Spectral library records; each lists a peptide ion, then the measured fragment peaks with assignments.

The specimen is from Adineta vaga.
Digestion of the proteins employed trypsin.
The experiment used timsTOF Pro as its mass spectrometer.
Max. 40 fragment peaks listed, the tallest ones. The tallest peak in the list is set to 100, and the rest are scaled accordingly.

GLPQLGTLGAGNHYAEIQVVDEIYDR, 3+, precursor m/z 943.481
#1 339.200/3
#2 396.228/5 "b4"
#3 481.312/3 "a5"
#4 509.311/23 "b5"
#5 549.804/4
#6 566.324/5 "b6"
#7 668.382/3
#8 695.336/5 "y5"
#9 762.394/3
#10 762.891/4
#11 780.465/12 "b8"
#12 810.367/5 "y6"
#13 811.364/5 "y6 isotope"
#14 826.406/5
#15 837.487/3 "b9"
#16 847.448/3
#17 875.440/3 "y14 2+"
#18 875.952/3
#19 880.774/5
#20 881.442/14
#21 886.778/43 "y24 3+"
#22 887.112/100 "y24 3+ isotope"
#23 909.429/16 "y7"
#24 911.974/3
#25 916.466/3
#26 937.475/4 "parent-H2O 3+"
#27 960.958/3 "y16 2+"
#28 960.993/4
#29 961.466/6 "y16 2+ isotope"
#30 1008.495/5 "y8"
#31 1009.503/5 "y8 isotope"
#32 1024.986/15 "y18 2+"
#33 1082.037/5
#34 1132.555/5
#35 1136.563/11 "y9"
#36 1160.568/12 "y21 2+"
#37 1161.065/26 "y21 2+ isotope"
#38 1217.105/6 "y22 2+"
#39 1281.137/6 "y23 2+"
#40 1329.663/8 "y24 2+"
Assignment confidence: 99%

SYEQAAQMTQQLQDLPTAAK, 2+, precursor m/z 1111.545
#1 289.186/10 "y3"
#2 390.234/5 "y4"
#3 487.288/100 "y5"
#4 508.206/9 "b4"
#5 528.243/3
#6 551.251/6 "a5"
#7 561.229/6 "b5-H2O"
#8 579.242/29 "b5"
#9 600.374/23 "y6"
#10 623.283/3
#11 632.273/6 "b6-H2O"
#12 650.280/30 "b6"
#13 667.310/7
#14 715.399/20 "y7"
#15 760.325/6 "b7-H2O"
#16 761.306/4 "b7-NH3"
#17 778.338/29 "b7"
#18 843.459/24 "y8"
#19 891.369/4 "b8-H2O"
#20 909.374/25 "b8"
#21 910.394/3
#22 921.981/7 "y17 2+"
#23 956.539/18 "y9"
#24 986.489/6 "y18 2+"
#25 987.000/10
#26 992.416/6 "b9-H2O"
#27 1010.427/10 "b9"
#28 1012.423/5
#29 1059.439/3
#30 1084.596/17 "y10"
#31 1102.531/7 "parent-H2O 2+"
#32 1103.032/22 "parent-NH3 2+"
#33 1138.485/6 "b10"
#34 1212.653/11 "y11"
#35 1266.539/4 "b11"
#36 1313.702/12 "y12"
#37 1380.615/3
#38 1444.749/6 "y13"
#39 1572.806/6 "y14"
#40 1574.807/3
Assignment confidence: 99%

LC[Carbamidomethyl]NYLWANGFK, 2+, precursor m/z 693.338
#1 246.128/7 "a2"
#2 274.124/24 "b2"
#3 275.083/8 "internal C[Carbamidomethyl]N"
#4 297.159/6
#5 351.204/11 "y3"
#6 388.166/21 "b3"
#7 391.199/6 "internal NYL"
#8 393.124/9
#9 400.233/9
#10 410.149/8
#11 438.145/25 "internal C[Carbamidomethyl]NY"
#12 465.249/23 "y4"
#13 506.206/13
#14 520.260/6
#15 523.235/27 "a4"
#16 534.204/9 "b4-NH3"
#17 536.284/53 "y5"
#18 551.229/29 "b4"
#19 619.293/11
#20 636.800/7 "y10 2+"
#21 644.357/10
#22 647.284/7 "b5-NH3"
#23 648.307/10
#24 649.374/6
#25 684.374/6
#26 684.828/14 "parent-NH3 2+"
#27 705.340/19 "y6-NH3"
#28 722.328/6
#29 722.362/100 "y6"
#30 737.306/8
#31 745.401/13
#32 835.445/55 "y7"
#33 959.533/21
#34 960.551/7
#35 998.511/45 "y8"
#36 1073.621/9
#37 1095.527/9 "y9-NH3"
#38 1096.522/10 "y9-NH3 isotope"
#39 1112.524/5
#40 1112.556/50 "y9"
Assignment confidence: 99%

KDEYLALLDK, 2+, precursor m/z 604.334
#1 244.130/21 "b2"
#2 262.140/62 "y2"
#3 348.192/12 "internal YLA"
#4 356.146/15 "b3-NH3"
#5 373.173/20 "b3"
#6 375.225/63 "y3"
#7 408.142/29 "internal DEY"
#8 477.236/13 "internal EYLA"
#9 488.308/47 "y4"
#10 508.241/21 "a4"
#11 519.209/20 "b4-NH3"
#12 521.225/30 "internal DEYL"
#13 536.234/31 "b4"
#14 559.347/73 "y5"
#15 564.271/10
#16 590.320/12
#17 592.262/54
#18 595.330/19 "parent-H2O 2+"
#19 595.822/84 "parent-NH3 2+"
#20 621.325/30 "a5"
#21 632.298/19 "b5-NH3"
#22 649.319/40 "b5"
#23 672.430/63 "y6"
#24 692.361/25 "a6"
#25 702.347/12 "b6-H2O"
#26 703.331/28 "b6-NH3"
#27 705.344/36
#28 720.357/88 "b6"
#29 788.421/12
#30 805.447/22 "a7"
#31 816.417/20 "b7-NH3"
#32 818.430/11
#33 833.439/78 "b7"
#34 835.493/59 "y7"
#35 918.528/11 "a8"
#36 946.522/44 "b8"
#37 964.534/61 "y8"
#38 1061.551/30 "b9"
#39 1079.561/100 "y9"
#40 1089.551/11
Assignment confidence: 99%